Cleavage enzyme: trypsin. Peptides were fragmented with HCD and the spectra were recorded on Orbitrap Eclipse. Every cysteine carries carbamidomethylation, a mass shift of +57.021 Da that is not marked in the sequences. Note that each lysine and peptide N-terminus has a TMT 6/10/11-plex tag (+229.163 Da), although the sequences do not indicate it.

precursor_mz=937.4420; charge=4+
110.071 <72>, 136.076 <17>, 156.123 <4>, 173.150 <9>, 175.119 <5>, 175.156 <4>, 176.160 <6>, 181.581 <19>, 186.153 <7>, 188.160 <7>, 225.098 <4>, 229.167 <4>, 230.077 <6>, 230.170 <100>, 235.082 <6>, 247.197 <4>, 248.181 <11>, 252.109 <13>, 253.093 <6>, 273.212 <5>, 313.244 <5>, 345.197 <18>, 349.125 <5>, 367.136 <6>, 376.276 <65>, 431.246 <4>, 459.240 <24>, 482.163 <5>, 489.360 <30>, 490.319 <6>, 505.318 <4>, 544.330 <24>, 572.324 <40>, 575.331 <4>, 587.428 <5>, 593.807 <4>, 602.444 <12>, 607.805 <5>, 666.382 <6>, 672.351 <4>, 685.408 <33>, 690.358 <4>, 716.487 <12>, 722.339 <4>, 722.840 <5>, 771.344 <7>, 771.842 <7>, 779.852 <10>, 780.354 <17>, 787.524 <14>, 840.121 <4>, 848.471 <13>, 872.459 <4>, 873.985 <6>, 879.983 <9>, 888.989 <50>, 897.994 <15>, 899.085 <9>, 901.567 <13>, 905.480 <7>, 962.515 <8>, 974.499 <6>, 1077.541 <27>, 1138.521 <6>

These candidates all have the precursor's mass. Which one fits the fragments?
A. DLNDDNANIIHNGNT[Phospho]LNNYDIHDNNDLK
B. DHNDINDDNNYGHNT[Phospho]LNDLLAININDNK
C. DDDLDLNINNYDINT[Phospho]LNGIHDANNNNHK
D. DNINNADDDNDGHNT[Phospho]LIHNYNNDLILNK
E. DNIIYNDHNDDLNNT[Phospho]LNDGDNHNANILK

Chosen: E (DNIIYNDHNDDLNNT[Phospho]LNDGDNHNANILK). Ion types: b and y; matched: 4 for A, 3 for B, 2 for C, 6 for D and 16 for E.

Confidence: almost certain
Matched peaks: {"y1": 376.276, "y2": 489.360, "y3": 602.444, "y4": 716.487, "y5": 787.524, "y6": 901.567, "b1": 345.197, "b2": 459.240, "b3": 572.324, "b4": 685.408, "b5": 848.471, "b6": 962.515, "b7": 1077.541, "b8 2+": 607.805, "b10 2+": 722.339, "b11 2+": 779.852, "b11-NH3 2+": 771.344, "a2": 431.246, "a3": 544.330, "DH-CO internal": 225.098, "ND internal": 230.077, "HN internal": 252.109, "DH internal": 253.093, "NDH internal": 367.136, "DHND internal": 482.163, "immonium H": 110.071, "immonium Y": 136.076, "tag ion": 230.170, "b10 2+ 13C": 722.840, "b11-NH3 2+ 13C": 771.842, "b11 2+ 13C": 780.354}